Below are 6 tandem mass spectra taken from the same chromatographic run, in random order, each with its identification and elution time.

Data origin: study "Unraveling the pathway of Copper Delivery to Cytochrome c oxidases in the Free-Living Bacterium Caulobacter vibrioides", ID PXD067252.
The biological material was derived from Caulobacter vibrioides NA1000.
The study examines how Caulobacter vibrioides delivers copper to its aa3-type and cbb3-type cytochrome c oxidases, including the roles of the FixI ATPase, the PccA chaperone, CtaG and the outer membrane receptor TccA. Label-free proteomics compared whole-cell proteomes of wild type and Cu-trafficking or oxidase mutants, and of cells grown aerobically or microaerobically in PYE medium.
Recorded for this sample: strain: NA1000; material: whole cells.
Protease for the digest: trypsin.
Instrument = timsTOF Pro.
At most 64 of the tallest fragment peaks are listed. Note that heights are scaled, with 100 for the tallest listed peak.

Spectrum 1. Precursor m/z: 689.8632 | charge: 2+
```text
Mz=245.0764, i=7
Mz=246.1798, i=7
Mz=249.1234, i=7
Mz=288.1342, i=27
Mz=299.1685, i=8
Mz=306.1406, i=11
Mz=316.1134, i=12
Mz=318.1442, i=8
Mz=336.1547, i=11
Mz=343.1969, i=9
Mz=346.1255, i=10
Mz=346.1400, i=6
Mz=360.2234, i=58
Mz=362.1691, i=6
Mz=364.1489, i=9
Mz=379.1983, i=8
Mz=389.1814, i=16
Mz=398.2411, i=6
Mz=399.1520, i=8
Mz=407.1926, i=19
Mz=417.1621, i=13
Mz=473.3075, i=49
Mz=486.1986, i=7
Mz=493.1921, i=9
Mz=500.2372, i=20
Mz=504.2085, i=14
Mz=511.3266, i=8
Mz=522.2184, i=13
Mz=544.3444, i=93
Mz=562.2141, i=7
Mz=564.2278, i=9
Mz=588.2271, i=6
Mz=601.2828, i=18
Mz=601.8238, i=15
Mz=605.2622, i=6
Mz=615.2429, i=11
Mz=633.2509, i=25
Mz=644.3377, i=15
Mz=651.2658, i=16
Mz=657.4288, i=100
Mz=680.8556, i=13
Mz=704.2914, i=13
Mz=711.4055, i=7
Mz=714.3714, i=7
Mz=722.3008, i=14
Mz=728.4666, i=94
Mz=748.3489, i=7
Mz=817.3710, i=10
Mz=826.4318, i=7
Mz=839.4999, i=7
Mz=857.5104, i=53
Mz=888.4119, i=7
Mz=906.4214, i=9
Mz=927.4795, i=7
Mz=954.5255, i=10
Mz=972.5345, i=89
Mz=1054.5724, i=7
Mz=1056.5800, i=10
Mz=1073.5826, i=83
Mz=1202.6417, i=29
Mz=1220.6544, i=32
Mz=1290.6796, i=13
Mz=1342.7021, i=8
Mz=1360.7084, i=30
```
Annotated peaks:
y2 +VK: 246.1798
y3 +N: 360.2234
y4 +I: 473.3075
y5 +A: 544.3444
y6 +L: 657.4288
y7 +A: 728.4666
y8 +E: 857.5104
y9 +D: 972.5345
y10 +T: 1073.5826
y11 +F: 1220.6544
b4: 407.1926
b5 +D: 522.2184
b6 +E: 651.2658
b7 +A: 722.3008
b9 +LA: 906.4214
y3-NH3: 343.1969
y8-H2O: 839.4999
y9-H2O: 954.5255
y11-H2O: 1202.6417
y11-H2O++: 601.8238
b3-H2O: 288.1342
b4-H2O: 389.1814
b5-H2O: 504.2085
b6-H2O: 633.2509
b7-H2O: 704.2914
b8-H2O: 817.3710
b9-H2O: 888.4119
a4: 379.1983
parent-H2O++: 680.8556
internal DE: 245.0764
internal FT: 249.1234
internal AIN: 299.1685
internal DEA: 316.1134
internal SFT-H2O: 318.1442
internal SFT: 336.1547
internal TDE: 346.1255
internal FTD-H2O: 346.1400
internal FTD: 364.1489
internal AINV: 398.2411
internal TDEA: 417.1621
internal FTDE: 493.1921
Suggested sequence: ASFTDEALAINVK (firm)
Elution time: 37.2 minutes

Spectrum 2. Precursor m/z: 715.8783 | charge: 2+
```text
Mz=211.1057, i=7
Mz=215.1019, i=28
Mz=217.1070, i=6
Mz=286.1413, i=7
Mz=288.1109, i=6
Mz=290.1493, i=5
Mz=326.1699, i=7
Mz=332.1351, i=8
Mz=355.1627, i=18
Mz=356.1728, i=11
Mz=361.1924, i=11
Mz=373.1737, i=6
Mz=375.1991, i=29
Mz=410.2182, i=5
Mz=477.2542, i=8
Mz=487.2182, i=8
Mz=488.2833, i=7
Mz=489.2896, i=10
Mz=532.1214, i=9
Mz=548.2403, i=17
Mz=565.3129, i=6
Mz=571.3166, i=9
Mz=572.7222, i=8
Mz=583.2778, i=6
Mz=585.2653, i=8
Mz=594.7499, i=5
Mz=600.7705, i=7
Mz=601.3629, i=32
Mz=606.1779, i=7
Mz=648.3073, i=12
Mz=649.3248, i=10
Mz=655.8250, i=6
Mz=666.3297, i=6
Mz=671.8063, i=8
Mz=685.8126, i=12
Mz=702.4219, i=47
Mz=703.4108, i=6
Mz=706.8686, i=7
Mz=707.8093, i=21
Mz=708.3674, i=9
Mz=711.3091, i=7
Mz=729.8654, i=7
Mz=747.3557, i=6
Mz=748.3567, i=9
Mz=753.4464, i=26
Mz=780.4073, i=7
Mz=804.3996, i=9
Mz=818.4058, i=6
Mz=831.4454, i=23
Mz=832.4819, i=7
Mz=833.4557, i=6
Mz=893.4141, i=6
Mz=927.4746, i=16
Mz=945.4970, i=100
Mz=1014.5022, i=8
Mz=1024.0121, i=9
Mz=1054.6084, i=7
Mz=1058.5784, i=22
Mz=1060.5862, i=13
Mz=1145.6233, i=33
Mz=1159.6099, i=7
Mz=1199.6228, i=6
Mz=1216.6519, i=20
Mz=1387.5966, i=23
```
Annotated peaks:
y3 +AER: 375.1991
y4 +L: 488.2833
y5 +I: 601.3629
y6 +T: 702.4219
y7 +E: 831.4454
y8 +N: 945.4970
y9 +I: 1058.5784
y10 +S: 1145.6233
y11 +A: 1216.6519
b2 +DV: 215.1019
b3 +A: 286.1413
b4 +S: 373.1737
y8-H2O: 927.4746
y11-NH3: 1199.6228
b4-H2O: 355.1627
b6-NH3: 583.2778
parent-H2O++: 706.8686
Suggested sequence: DVASINETILAER (firm)
Elution time: 37.2 minutes

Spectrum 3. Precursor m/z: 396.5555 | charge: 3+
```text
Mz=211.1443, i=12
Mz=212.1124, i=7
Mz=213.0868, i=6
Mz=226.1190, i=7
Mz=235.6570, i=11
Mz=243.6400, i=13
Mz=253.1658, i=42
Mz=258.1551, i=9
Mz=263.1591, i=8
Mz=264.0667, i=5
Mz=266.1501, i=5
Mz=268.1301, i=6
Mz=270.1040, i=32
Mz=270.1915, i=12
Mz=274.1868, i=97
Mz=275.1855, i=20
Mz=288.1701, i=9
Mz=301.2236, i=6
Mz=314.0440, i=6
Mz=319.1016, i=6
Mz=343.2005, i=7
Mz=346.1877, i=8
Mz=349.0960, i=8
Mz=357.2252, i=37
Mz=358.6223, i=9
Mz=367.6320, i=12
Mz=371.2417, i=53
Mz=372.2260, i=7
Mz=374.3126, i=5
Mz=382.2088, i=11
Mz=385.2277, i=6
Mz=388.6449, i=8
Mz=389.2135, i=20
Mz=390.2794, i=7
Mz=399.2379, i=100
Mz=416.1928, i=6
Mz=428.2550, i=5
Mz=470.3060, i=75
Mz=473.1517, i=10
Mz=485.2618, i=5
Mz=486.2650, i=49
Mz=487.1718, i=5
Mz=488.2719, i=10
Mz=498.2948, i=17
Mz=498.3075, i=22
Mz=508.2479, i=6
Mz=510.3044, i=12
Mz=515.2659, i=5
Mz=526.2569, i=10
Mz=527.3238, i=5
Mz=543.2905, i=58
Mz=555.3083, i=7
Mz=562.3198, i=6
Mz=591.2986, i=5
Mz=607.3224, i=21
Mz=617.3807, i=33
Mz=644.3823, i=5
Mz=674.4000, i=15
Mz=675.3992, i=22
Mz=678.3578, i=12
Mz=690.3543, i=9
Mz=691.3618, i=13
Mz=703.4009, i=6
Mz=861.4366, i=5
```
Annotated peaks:
y2 +VR: 274.1868
y3 +D: 389.2135
y4 +P: 486.2650
y4++: 243.6400
y5 +G: 543.2905
y6 +F: 690.3543
b2 +LR: 270.1915
b3 +E: 399.2379
b4 +V: 498.3075
y5-NH3: 526.2569
b2-NH3: 253.1658
b3-NH3: 382.2088
a3: 371.2417
a4: 470.3060
internal PD: 213.0868
Suggested sequence: LREVFGPDVR (firm)
Elution time: 27.7 minutes

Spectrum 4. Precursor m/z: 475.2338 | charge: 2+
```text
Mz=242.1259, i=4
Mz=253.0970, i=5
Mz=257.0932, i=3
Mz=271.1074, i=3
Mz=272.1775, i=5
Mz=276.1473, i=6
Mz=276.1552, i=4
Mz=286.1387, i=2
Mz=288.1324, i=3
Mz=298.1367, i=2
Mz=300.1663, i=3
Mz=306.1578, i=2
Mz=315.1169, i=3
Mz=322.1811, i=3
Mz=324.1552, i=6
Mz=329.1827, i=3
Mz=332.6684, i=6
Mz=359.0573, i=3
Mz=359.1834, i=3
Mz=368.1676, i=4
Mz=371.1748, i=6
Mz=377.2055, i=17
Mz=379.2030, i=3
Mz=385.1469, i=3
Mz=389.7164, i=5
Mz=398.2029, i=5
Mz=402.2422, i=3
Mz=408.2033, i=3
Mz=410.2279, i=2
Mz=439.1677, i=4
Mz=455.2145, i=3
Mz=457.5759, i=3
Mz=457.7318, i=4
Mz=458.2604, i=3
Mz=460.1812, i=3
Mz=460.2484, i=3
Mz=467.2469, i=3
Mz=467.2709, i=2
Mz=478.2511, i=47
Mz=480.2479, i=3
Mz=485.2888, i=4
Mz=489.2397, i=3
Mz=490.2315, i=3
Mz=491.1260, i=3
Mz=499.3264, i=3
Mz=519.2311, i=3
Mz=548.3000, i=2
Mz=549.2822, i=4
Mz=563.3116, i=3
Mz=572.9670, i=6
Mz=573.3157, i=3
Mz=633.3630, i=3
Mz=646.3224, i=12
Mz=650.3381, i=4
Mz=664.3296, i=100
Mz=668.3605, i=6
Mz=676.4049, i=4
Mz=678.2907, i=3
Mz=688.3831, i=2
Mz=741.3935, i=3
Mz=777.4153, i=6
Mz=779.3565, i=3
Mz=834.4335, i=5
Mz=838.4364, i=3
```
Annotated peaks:
y2 +EK: 276.1552
y3 +T: 377.2055
y4 +T: 478.2511
y5 +W: 664.3296
y5++: 332.6684
y6 +L: 777.4153
y7 +G: 834.4335
b3 +DGL: 286.1387
y5-H2O: 646.3224
y5-NH3++: 324.1552
internal WT: 288.1324
Suggested sequence: DGLWTTEK (firm)
Elution time: 28.3 minutes

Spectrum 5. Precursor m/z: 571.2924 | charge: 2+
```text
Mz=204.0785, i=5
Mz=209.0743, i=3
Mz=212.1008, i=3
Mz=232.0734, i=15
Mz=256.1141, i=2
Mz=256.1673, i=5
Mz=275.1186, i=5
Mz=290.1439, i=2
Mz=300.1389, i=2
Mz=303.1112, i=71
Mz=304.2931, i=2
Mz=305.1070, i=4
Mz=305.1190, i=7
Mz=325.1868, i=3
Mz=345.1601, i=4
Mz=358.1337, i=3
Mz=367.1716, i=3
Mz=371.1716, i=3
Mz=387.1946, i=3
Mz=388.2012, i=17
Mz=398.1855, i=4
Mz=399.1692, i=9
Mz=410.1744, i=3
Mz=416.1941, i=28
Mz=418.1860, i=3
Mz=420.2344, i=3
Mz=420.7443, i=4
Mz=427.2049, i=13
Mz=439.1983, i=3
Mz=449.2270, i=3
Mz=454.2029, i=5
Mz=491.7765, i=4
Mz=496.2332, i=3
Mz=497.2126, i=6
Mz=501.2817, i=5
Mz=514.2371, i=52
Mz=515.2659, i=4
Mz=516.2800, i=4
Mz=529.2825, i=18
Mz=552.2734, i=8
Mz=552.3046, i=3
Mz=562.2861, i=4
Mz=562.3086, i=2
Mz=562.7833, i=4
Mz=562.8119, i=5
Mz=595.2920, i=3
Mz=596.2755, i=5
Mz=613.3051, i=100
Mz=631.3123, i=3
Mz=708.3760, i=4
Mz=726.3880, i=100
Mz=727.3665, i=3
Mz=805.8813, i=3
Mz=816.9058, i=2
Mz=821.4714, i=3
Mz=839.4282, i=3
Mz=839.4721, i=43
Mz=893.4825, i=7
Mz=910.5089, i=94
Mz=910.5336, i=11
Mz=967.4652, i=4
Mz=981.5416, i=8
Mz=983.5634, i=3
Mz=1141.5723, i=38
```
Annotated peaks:
y2 +DR: 290.1439
y3 +H: 427.2049
y4 +S: 514.2371
y5 +V: 613.3051
y6 +I: 726.3880
y7 +L: 839.4721
y7++: 420.2344
y8 +A: 910.5089
y9 +A: 981.5416
b2 +C[Carbamidomethyl]A: 232.0734
b3 +A: 303.1112
b4 +L: 416.1941
b5 +I: 529.2825
b9: 967.4652
y3-NH3: 410.1744
y4-H2O: 496.2332
y4-NH3: 497.2126
y5-H2O: 595.2920
y5-NH3: 596.2755
y6-H2O: 708.3760
y7-H2O: 821.4714
y8-NH3: 893.4825
b4-H2O: 398.1855
a2: 204.0785
a3: 275.1186
a4: 388.2012
a5: 501.2817
parent-H2O++: 562.2861
parent-NH3++: 562.7833
parent: 1141.5723
internal AAL: 256.1673
Suggested sequence: C[Carbamidomethyl]AALIVSHDR (firm)
Elution time: 20.6 minutes

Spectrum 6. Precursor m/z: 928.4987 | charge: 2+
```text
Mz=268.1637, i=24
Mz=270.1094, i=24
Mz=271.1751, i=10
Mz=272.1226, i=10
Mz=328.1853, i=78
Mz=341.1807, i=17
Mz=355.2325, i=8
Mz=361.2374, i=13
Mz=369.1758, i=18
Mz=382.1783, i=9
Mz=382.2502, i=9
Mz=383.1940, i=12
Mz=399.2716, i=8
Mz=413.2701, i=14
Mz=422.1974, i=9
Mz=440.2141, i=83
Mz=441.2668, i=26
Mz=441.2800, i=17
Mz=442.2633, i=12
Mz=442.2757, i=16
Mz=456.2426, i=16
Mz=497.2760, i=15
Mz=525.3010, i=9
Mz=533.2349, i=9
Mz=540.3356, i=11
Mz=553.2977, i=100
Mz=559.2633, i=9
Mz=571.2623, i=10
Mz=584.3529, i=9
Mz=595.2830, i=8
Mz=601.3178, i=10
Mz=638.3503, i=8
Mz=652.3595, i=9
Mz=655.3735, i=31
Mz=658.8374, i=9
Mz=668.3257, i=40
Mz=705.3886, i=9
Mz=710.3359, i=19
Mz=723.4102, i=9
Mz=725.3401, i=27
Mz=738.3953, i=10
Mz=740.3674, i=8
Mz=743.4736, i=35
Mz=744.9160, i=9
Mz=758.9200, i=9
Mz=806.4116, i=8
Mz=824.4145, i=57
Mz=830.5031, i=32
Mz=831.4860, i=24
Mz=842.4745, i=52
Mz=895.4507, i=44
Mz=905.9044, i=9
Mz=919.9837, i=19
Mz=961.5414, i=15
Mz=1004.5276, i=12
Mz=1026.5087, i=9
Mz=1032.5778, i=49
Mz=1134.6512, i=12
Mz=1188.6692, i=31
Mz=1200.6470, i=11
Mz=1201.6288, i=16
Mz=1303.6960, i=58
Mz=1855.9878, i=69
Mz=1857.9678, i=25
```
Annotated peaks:
y7: 743.4736
y8 +S: 830.5031
y9 +M: 961.5414
y10 +A: 1032.5778
y12 +GV: 1188.6692
y13 +D: 1303.6960
y13++: 652.3595
y17++: 842.4745
b3 +GDP: 270.1094
b4 +V: 369.1758
b5 +A: 440.2141
b6 +I: 553.2977
b7 +D: 668.3257
b8 +G: 725.3401
b9 +V: 824.4145
b10 +A: 895.4507
b11 +M: 1026.5087
b5-H2O: 422.1974
b9-H2O: 806.4116
a4: 341.1807
a6: 525.3010
parent-NH3++: 919.9837
parent: 1855.9878
internal PVA: 268.1637
internal DGV: 272.1226
internal DPVA: 383.1940
Suggested sequence: GDPVAIDGVAMSPATLLTK (firm)
Elution time: 43.8 minutes